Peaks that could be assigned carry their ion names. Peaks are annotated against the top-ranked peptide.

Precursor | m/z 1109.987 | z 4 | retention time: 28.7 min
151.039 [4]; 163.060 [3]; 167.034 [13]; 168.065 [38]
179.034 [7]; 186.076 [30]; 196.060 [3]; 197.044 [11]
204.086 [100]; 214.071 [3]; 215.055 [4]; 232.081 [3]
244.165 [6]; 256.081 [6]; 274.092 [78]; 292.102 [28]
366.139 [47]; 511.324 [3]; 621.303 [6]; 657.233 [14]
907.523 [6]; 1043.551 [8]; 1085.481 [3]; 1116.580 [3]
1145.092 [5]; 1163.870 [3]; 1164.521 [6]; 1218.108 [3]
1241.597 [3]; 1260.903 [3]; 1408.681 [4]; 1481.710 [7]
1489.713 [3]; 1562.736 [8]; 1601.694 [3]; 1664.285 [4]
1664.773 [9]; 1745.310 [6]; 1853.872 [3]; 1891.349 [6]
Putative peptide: no confident match
Neutral mass: 4435.919 Da

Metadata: The proteins had been digested by trypsin. The data were collected using HCD fragmentation.